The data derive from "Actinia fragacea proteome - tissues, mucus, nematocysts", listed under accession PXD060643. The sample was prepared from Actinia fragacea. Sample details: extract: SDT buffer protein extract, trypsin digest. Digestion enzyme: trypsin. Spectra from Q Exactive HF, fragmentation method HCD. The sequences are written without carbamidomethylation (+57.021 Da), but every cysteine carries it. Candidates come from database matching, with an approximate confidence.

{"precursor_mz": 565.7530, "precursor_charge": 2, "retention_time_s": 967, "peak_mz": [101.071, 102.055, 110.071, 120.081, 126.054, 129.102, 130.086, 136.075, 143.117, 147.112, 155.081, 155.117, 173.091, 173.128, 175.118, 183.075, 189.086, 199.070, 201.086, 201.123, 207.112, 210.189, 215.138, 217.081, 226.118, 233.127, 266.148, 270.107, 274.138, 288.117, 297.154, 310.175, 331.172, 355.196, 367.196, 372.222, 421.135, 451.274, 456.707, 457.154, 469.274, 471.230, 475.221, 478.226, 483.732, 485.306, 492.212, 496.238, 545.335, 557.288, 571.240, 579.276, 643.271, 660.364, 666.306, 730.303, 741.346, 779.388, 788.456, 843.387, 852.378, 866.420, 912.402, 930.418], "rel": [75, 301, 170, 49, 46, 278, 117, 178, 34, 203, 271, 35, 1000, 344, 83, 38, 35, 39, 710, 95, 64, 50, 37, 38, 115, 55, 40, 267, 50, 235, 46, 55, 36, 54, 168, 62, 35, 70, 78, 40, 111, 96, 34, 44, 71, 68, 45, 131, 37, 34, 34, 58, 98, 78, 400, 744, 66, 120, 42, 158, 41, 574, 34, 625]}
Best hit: AESISM[Oxidation]EGYK
Confidence in the match: 0.99
Lower-ranked matches: nothing close
Molecular formula: C47H75N11O19S; Calculated mass: 1129.4961 Da; Backbone bonds with an ion: 8 of 9; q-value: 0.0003; Protein: Cysteine and glycine-rich protein 1-like (LOC116306377, A0A6P8IYN5); Position in protein: 159-168; Stretches of unproven order: A1-E2
Annotation: 147.112 is y1 +K; 310.175 is y2 +Y; 367.196 is y3 +G; 496.238 is y4 +E; 643.271 is y5 +M[Oxidation]; 730.303 is y6 +S; 843.387 is y7 +I; 930.418 is y8 +S; 201.086 is b2 +AE; 288.117 is b3 +S; 129.102 is y1-H2O; 130.086 is y1-NH3; 478.226 is y4-H2O; 579.276 is y5-CH4SO; 666.306 is y6-CH4SO; 779.388 is y7-CH4SO; 866.420 is y8-CH4SO; 912.402 is y8-H2O; 456.707 is y8-H2O++; 183.075 is b2-H2O; 270.107 is b3-H2O; 173.091 is a2; 173.128 is internal SI-CO; 189.086 is internal ES-CO; 199.070 is internal ES-H2O; 201.123 is internal SI; 217.081 is internal ES; 421.135 is internal SM[Oxidation]EG; 102.055 is imm. E; 136.075 is imm. Y